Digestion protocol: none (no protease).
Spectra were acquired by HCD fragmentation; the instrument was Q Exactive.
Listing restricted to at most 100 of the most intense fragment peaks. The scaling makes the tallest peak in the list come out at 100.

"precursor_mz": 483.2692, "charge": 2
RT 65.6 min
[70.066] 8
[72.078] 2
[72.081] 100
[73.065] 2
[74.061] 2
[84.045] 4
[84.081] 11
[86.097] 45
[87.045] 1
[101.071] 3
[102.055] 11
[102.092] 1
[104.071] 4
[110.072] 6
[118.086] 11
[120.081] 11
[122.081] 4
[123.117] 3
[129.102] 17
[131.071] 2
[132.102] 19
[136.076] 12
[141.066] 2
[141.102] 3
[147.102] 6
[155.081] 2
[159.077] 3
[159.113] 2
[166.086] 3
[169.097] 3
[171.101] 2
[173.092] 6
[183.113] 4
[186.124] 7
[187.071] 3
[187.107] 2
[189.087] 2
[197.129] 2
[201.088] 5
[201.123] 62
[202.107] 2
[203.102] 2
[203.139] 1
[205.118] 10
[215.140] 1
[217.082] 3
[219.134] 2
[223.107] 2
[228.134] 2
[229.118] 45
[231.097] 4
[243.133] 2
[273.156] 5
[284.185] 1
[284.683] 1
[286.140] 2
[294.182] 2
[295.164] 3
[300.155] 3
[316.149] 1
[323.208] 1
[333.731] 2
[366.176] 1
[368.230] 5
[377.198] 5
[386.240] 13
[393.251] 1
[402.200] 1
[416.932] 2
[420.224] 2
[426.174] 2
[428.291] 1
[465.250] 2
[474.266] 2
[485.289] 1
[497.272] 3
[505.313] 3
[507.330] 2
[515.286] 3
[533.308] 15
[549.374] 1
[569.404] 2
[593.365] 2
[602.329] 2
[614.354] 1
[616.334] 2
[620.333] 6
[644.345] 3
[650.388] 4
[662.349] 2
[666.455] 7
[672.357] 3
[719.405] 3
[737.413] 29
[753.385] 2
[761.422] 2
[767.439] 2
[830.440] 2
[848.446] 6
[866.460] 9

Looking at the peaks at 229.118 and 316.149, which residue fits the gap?
The residue matching the gap of 87.031 is serine (S), residue mass 87.032.

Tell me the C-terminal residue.
Residue: valine (V).

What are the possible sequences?
VESGKLFSV, secure

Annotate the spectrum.
72.081: V immonium, 84.045: E-H2O immonium, 84.081: K-NH3 immonium, 86.097: L/I immonium, 102.055: E immonium, 118.086: y1, 120.081: F immonium, 186.124: int. GK, 187.107: y2-H2O, 189.087: int. ES-CO, 201.123: a2, 205.118: y2, 217.082: int. ES, 229.118: b2, 273.156: int. SGK, 316.149: b3, 386.240: int. SGKL, 402.200: int. ESGK, 474.266: parent-H2O++, 593.365: y5, 614.354: b6, 650.388: y6, 719.405: y7-H2O, 737.413: y7, 761.422: b7, 830.440: b8-H2O, 848.446: b8, 866.460: y8

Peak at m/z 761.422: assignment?
The peak at m/z 761.422 is b7: the first 7 residues (VESGKLF), charge 1+.

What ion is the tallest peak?
At m/z 72.081 the ion is V immonium, which denotes the immonium ion of valine.

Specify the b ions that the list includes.
b2, b3, b6, b7 and b8.